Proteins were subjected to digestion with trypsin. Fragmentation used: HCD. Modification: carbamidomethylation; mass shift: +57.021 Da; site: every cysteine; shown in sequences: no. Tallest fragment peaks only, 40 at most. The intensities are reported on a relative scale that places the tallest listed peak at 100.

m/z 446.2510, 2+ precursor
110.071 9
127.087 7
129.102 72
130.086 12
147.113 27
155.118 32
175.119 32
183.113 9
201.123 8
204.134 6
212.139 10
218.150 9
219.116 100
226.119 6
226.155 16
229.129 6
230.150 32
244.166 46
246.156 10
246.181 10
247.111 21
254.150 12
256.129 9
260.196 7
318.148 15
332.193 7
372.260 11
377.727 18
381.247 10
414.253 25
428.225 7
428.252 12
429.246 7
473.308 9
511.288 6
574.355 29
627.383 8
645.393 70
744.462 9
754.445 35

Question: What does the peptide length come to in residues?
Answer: Peptide length = 8 residues.

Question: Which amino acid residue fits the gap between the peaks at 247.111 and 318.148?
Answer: The two peaks differ by 71.037; this matches alanine (A), residue mass 71.037.

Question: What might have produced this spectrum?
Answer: M[Oxidation]VATTKPK (0.99)

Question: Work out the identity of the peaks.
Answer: y1-H2O = 129.102; y1-NH3 = 130.086; y1 = 147.113; b2-CH4SO = 183.113; TK-H2O internal = 212.139; a2 = 219.116; y2-H2O = 226.155; TK internal = 230.150; y2 = 244.166; b2 = 247.111; b3-CH4SO = 254.150; b3 = 318.148; y3 = 372.260; prec-CH4SO^2 = 414.253; TTKP internal = 428.252; y4 = 473.308; y5 = 574.355; y6-H2O = 627.383; y6 = 645.393; y7 = 744.462